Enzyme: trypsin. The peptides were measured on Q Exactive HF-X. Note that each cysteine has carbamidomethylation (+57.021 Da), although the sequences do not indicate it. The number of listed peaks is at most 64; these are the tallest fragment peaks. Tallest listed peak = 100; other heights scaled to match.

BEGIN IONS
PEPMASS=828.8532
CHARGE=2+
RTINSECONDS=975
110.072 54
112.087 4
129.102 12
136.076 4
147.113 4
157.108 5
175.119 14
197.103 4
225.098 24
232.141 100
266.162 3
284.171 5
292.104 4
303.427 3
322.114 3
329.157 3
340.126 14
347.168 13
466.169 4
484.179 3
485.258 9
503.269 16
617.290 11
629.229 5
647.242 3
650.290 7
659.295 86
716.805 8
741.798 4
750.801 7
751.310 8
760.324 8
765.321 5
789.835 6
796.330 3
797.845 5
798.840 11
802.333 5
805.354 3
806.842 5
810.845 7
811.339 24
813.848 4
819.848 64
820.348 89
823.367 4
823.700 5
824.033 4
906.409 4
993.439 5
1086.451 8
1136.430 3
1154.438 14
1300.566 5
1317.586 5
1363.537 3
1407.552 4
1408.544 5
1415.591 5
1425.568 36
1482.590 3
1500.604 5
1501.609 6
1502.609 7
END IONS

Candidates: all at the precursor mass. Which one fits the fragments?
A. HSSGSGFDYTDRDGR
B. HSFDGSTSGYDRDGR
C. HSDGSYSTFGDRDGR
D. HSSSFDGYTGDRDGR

Candidate C: HSDGSYSTFGDRDGR. b and y ions that find a matching peak: 11 for A, 11 for B, 16 for C and 11 for D.

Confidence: 99%
Interpreted peaks: 232.141 -> y2; 820.348 -> precursor-NH3(2+); 659.295 -> y12(2+); 819.848 -> precursor-H2O(2+); 110.072 -> H immonium; 1425.568 -> b13; 225.098 -> b2; 503.269 -> y4; 340.126 -> b3; 1154.438 -> b11; 175.119 -> y1; 347.168 -> y3; 485.258 -> y4-H2O; 760.324 -> y14(2+); 716.805 -> y13(2+); 1502.609 -> y14-NH3; 650.290 -> y12-H2O(2+); 993.439 -> y9-NH3; 157.108 -> y1-H2O; 1415.591 -> y13-NH3; 1317.586 -> y12; 629.229 -> b6-H2O; 1300.566 -> y12-NH3; 1408.544 -> b13-NH3; 112.087 -> R-NH3 immonium; 136.076 -> Y immonium; 741.798 -> b14(2+); 1407.552 -> b13-H2O; 906.409 -> y8-NH3; 197.103 -> a2; 466.169 -> b5-H2O; 805.354 -> y7-NH3; 1136.430 -> b11-H2O; 484.179 -> b5; 329.157 -> y3-H2O; 647.242 -> b6; 322.114 -> b3-H2O; 1482.590 -> b14